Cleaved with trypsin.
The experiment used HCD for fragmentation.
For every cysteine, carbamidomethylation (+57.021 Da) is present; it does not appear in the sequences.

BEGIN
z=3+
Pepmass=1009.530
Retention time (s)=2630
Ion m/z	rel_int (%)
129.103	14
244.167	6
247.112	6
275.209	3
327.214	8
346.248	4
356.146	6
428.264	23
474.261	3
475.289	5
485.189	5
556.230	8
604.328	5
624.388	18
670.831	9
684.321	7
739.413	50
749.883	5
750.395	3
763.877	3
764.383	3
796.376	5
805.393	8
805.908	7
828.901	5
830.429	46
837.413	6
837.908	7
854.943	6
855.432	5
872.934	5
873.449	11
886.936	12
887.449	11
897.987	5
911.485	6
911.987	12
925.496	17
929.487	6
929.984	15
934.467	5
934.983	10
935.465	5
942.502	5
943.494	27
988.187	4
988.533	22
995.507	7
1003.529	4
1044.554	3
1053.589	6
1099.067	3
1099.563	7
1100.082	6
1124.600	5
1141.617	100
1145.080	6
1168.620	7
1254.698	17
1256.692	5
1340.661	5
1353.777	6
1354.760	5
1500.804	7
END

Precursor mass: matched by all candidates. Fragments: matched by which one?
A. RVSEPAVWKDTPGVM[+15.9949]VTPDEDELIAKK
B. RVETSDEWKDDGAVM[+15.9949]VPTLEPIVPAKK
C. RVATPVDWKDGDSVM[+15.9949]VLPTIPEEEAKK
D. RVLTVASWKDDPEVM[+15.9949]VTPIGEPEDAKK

Choice C, RVATPVDWKDGDSVM[+15.9949]VLPTIPEEEAKK.

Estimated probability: 99%
Peak annotations:
* 1141.617 = y10
* 739.413 = b7
* 830.429 = y7
* 943.494 = y8
* 428.264 = b4
* 624.388 = b6
* 1254.698 = y11
* 925.496 = b8
* 929.984 = y17^2
* 129.103 = y1-H2O
* 886.936 = b16^2
* 934.983 = b17-NH3^2
* 670.831 = b12^2
* 556.230 = int. PEEEA
* 327.214 = b3
* 837.908 = b15^2 M+1
* 1168.620 = b10
* 684.321 = int. PEEEAK
* 1500.804 = y13
* 1353.777 = y12
* 1053.589 = b9
* 356.146 = int. PEE
* 837.413 = b15^2
* 247.112 = int. VM[+15.9949]
* 828.901 = b15-NH3^2
* 1340.661 = b12
* 485.189 = int. PEEE
* 604.328 = y5
* 934.467 = b17-H2O^2
* 475.289 = y4
* 897.987 = y17-CH4SO^2
* 1124.600 = y10-NH3
* 1003.529 = parent-H2O^3
* 988.187 = parent-CH4SO^3
* 346.248 = y3
* 764.383 = b14^2 M+1
* 1044.554 = y9
* 763.877 = b14^2
* 275.209 = y2
* 1099.067 = b20^2